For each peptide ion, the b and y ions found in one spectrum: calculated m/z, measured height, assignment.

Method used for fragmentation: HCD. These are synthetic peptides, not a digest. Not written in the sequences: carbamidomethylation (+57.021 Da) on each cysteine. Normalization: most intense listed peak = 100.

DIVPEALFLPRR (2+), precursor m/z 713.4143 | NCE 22
-----
	175.119 : 8 [y1]
	229.118 : 8 [b2]
	328.187 : 3 [b3]
	428.273 : 2 [y3]
	436.777 : 12 [y7^2+]
	549.825 : 51 [y9^2+]
	599.359 : 3 [y10^2+]
	655.901 : 100 [y11^2+]
	1098.642 : 12 [y9]
-----

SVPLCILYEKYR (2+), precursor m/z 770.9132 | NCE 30
-----
	175.119 : 2 [y1]
	187.108 : 3 [b2]
	284.160 : 2 [b3]
	338.182 : 2 [y2]
	397.245 : 1 [b4]
	436.237 : 1 [y6^2+]
	466.277 : 3 [y3]
	492.779 : 1 [y7^2+]
	557.275 : 1 [b5]
	572.795 : 9 [y8^2+]
	595.320 : 3 [y4]
	629.337 : 5 [y9^2+]
	677.863 : 100 [y10^2+]
	727.397 : 1 [y11^2+]
	758.383 : 11 [y5]
	871.467 : 12 [y6]
	984.551 : 9 [y7]
	1144.582 : 16 [y8]
	1257.666 : 4 [y9]
	1354.719 : 12 [y10]
-----

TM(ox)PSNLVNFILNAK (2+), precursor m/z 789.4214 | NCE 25
-----
	147.113 : 1 [y1]
	218.150 : 2 [y2]
	249.090 : 42 [b2]
	332.193 : 5 [y3]
	433.175 : 2 [b4]
	445.277 : 6 [y4]
	547.218 : 1 [b5]
	558.361 : 3 [y5]
	660.302 : 4 [b6]
	665.380 : 100 [y12^2+]
	705.429 : 3 [y6]
	738.898 : 4 [y13^2+]
	759.371 : 2 [b7]
	819.472 : 12 [y7]
	873.413 : 1 [b8]
	918.541 : 14 [y8]
	1020.482 : 1 [b9]
	1031.625 : 5 [y9]
	1133.566 : 2 [b10]
	1145.668 : 6 [y10]
	1232.700 : 3 [y11]
	1246.650 : 1 [b11]
	1329.753 : 93 [y12]
	1360.693 : 1 [b12]
	1431.730 : 1 [b13]
-----